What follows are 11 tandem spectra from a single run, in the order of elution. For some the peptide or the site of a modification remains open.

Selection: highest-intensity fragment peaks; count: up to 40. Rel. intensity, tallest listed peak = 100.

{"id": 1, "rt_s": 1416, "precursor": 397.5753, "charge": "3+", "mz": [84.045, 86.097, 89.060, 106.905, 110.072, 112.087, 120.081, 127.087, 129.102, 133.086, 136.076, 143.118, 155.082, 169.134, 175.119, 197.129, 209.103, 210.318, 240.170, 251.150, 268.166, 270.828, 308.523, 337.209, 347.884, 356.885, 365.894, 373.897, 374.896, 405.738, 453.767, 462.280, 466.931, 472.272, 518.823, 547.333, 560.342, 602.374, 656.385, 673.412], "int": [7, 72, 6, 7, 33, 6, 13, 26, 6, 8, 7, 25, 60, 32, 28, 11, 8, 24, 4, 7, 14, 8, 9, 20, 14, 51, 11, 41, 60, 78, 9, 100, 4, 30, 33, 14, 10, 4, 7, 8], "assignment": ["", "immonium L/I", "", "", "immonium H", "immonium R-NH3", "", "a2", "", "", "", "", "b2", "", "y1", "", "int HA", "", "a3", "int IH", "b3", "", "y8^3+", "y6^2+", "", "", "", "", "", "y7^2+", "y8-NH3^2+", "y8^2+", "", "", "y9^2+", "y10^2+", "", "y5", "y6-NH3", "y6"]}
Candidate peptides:
1. (+26)-AGIIHATIGRR	0.85
2. other	0.15

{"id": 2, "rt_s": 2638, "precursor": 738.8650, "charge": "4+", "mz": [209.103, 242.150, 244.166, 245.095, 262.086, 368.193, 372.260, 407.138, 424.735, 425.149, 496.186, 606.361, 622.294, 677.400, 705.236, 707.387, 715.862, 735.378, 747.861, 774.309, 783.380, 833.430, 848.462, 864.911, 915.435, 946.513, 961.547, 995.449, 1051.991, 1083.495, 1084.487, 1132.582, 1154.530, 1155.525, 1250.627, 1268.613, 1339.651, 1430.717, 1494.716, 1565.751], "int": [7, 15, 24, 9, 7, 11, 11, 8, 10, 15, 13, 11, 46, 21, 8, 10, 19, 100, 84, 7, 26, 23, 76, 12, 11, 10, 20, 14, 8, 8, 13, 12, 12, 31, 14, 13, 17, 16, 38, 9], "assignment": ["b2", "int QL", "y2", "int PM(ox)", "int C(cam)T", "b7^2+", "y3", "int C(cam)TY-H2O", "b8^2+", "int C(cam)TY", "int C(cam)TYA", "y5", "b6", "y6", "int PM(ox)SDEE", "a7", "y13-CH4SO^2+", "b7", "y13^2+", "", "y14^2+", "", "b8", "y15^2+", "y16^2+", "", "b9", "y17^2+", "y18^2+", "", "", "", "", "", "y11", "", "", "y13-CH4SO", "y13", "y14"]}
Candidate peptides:
1. AHLGDQLIIC(cam)TYAPM(ox)SDEEIAAYKPK with an M+2 precursor	0.98

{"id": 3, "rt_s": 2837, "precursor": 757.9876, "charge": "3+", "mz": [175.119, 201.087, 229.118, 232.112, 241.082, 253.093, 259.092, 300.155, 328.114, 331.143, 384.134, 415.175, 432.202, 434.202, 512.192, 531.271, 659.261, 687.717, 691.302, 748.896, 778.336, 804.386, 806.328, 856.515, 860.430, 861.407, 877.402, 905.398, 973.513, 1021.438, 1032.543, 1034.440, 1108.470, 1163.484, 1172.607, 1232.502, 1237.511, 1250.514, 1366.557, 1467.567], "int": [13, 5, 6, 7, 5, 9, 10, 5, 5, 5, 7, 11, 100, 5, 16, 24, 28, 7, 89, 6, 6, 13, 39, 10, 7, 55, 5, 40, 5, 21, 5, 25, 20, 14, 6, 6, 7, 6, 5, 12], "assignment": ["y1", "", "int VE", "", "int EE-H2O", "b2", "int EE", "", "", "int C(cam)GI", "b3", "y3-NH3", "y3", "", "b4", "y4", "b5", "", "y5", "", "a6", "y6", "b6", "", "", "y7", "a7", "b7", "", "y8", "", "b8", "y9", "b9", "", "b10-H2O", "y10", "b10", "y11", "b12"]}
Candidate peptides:
1. DHMQFFVEESC(cam)GIC(cam)VPC(cam)R with an M+1 precursor	0.99

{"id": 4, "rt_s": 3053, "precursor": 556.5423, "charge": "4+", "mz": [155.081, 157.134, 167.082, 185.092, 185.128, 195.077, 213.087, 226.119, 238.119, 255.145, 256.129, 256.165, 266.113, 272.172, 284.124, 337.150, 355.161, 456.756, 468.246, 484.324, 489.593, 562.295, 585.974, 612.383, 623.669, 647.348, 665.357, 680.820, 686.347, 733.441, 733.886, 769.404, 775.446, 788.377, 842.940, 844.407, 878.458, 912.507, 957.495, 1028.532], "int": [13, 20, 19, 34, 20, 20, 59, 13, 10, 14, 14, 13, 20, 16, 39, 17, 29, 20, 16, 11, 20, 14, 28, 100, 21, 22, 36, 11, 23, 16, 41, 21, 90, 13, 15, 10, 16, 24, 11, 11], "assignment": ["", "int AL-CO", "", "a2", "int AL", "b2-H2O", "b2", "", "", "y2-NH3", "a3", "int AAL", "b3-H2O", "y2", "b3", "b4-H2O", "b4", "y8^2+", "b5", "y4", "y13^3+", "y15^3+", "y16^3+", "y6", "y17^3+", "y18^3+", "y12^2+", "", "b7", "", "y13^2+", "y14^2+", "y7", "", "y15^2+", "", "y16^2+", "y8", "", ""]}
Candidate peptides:
1. (+26)-EGAALAFAHGFNVHYGAVIPR	0.85
2. other	0.15

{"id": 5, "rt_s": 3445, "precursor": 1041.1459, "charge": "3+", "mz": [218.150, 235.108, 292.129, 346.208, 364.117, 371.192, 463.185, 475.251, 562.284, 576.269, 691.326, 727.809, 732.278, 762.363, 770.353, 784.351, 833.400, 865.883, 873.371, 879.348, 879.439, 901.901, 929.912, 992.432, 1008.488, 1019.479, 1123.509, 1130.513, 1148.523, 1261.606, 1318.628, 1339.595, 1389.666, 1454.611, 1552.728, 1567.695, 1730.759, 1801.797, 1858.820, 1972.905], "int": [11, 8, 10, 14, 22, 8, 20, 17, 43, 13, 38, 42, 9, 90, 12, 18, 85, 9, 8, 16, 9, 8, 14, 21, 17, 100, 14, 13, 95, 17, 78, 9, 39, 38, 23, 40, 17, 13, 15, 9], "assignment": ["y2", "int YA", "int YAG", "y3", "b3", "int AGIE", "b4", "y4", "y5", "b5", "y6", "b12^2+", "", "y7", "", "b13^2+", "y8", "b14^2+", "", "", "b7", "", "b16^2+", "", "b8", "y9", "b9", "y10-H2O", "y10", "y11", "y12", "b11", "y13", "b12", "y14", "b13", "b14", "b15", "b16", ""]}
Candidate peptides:
1. TDM(ox)VIFREN(deam)SEDIYAGIEWAAESEQAK with an M+2 precursor	0.90

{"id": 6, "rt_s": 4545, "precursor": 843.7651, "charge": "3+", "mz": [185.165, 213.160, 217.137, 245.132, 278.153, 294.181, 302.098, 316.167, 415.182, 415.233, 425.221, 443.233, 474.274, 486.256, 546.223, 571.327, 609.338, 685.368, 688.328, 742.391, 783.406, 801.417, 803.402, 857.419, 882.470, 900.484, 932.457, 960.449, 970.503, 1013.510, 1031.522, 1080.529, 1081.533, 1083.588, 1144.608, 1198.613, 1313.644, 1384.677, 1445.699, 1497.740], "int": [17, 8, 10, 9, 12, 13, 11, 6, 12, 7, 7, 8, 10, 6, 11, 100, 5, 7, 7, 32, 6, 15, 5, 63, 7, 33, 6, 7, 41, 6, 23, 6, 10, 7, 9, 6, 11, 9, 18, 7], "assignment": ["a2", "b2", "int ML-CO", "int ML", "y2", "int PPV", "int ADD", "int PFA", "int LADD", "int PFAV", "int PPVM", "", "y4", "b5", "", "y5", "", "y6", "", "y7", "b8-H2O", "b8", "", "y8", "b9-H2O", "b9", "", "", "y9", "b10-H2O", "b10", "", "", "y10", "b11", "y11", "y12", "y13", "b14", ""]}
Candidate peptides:
1. LVGDTPFAVMLADDLIDGNPPVMK with an M+1 precursor	0.99

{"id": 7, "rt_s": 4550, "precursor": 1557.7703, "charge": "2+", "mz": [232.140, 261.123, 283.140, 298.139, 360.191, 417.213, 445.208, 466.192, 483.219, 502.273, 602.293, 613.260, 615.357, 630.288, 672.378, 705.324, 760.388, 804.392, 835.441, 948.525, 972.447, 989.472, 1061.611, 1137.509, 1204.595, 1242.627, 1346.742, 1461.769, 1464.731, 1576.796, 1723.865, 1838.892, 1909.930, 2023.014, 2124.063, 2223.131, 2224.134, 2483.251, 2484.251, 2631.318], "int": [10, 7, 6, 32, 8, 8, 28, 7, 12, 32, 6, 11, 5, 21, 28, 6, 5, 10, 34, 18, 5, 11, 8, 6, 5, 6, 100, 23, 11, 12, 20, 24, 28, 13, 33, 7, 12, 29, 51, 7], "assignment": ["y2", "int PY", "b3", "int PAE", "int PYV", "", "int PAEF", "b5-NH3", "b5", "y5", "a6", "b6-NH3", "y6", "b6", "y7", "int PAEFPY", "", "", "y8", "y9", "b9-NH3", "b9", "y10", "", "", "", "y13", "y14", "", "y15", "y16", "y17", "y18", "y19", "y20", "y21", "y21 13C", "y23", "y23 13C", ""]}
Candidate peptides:
1. NAPAEFPYVTLADFDDPSTLIYGIGNVGR with an M+2 precursor	0.99

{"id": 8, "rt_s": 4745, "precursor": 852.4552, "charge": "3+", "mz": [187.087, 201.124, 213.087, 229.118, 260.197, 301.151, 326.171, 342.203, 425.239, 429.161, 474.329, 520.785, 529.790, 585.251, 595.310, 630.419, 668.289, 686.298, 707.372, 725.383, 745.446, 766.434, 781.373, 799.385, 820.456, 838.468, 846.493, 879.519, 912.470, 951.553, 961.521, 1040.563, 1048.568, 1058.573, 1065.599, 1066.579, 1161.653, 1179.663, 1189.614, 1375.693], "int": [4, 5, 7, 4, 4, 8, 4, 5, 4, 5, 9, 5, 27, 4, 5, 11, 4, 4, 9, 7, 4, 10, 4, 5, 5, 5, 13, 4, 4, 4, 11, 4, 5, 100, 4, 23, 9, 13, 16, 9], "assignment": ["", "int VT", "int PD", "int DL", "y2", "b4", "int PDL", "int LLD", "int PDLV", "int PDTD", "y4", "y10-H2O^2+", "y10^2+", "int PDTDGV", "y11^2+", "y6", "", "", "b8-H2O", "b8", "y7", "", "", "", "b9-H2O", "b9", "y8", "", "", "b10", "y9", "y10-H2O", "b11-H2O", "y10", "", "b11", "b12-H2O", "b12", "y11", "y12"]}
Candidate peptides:
1. AAGTPDLVLLDIWMPDTDGVTLLK with an M+1 precursor	0.99

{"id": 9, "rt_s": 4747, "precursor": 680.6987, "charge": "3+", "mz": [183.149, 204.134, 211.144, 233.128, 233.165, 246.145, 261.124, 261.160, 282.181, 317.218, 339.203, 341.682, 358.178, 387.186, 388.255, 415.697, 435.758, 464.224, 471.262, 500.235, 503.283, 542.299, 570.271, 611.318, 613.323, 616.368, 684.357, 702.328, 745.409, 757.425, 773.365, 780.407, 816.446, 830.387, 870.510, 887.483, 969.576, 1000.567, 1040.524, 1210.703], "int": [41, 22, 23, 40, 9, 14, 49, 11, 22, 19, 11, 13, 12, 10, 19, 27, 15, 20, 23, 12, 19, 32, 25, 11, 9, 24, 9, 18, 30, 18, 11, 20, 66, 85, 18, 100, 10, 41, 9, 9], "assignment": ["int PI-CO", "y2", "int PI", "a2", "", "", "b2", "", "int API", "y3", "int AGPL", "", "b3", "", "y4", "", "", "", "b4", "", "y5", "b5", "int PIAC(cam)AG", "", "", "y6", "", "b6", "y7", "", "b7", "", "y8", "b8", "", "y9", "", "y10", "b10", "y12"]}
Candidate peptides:
1. (+26)-YAPIAC(cam)AGPLLAAEIDALGK	0.85
2. other	0.15

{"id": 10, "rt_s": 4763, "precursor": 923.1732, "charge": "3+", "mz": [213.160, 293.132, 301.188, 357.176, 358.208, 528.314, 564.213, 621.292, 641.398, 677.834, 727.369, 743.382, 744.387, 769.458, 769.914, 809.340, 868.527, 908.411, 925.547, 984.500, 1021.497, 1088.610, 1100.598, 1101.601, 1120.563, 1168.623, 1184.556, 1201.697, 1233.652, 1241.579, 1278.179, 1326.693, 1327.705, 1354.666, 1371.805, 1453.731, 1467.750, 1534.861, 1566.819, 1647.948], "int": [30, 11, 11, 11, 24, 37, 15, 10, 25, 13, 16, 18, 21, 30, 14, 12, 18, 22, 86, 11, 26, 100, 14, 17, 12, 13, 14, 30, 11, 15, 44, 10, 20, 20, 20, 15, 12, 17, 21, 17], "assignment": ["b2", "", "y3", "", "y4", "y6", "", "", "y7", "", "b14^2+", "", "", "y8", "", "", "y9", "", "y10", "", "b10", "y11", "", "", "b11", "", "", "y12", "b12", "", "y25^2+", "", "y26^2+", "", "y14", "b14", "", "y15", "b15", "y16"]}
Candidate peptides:
1. LVN(deam)GELDAAHVLYGLIYGVQLGIGGPK	0.90

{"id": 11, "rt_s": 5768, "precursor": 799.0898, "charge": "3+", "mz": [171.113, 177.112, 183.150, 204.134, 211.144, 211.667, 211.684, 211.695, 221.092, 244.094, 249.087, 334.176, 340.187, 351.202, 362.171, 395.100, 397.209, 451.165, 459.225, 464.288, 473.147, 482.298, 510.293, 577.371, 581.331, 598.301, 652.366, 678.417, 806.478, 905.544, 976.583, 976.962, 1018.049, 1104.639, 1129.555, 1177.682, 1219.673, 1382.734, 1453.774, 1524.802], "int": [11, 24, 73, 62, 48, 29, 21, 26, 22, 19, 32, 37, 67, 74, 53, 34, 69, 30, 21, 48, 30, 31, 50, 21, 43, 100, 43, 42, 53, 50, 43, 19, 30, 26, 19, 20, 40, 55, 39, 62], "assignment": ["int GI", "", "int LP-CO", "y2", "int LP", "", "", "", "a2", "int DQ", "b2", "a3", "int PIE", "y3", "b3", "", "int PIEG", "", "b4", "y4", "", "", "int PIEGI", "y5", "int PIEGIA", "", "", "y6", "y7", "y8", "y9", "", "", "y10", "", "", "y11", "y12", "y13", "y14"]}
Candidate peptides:
1. (fo)-GYLPIEGIAAYDQAVQTLLFGK	0.75
2. other	0.25

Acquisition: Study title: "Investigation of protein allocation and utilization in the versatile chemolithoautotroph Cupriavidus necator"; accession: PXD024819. Species sampled: Cupriavidus necator H16. The study asks how the chemolithoautotroph Cupriavidus necator H16 allocates its proteome across growth conditions. Cells were grown in chemostats limited by fructose, formate, succinate or ammonium, with the dilution (growth) rate raised stepwise from 0.05 to 0.25 per hour. Steady-state proteomes were quantified label-free and used to constrain a resource balance analysis model. Sample details: strain: H16 (DSM 428); genome: GCA_000009285.2; material: whole cells; setting: chemostat steady state; medium: minimal medium, ammonium limitation (fructose carbon source); dilution rate: 0.25 per hour. Digest: trypsin. The instrument in this experiment was Q Exactive HF; ions were fragmented by HCD.